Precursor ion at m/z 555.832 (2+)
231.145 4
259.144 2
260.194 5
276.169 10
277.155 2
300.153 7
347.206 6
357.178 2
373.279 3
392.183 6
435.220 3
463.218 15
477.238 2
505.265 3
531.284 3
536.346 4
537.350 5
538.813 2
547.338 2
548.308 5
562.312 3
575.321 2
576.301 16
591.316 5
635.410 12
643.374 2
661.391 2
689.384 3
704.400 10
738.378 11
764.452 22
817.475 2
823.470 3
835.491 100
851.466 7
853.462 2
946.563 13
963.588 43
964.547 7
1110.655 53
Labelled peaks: 835.491 y7; 1110.655 prec; 963.588 y8; 764.452 y6; 463.218 internal AEVY; 946.563 y8-NH3; 635.410 y5; 738.378 b6; 276.169 b2; 300.153 internal AEV; 851.466 b7; 964.547 b8; 347.206 b3; 392.183 internal EVY; 260.194 y2; 536.346 y4; 505.265 internal EVYI; 823.470 a7; 373.279 y3; 817.475 y7-H2O; 259.144 b2-NH3; 277.155 internal YI; 575.321 b5
Likeliest peptide: FKAEVYILK
Match confidence: 99%
Mods: none
Chemical formula: C55H87N11O13
Share of listed intensity explained: 83%
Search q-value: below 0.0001
Protein match: Elongation factor Tu (tuf, A5FIJ9)
Taxon: Flavobacterium johnsoniae
Neutral mass: 1109.649 Da

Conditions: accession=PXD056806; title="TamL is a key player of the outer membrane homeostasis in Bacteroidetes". Sample source (organism): Flavobacterium johnsoniae. The sample: medium: CYE medium. For digestion, trypsin was used. Measurements were performed with timsTOF Pro as the instrument.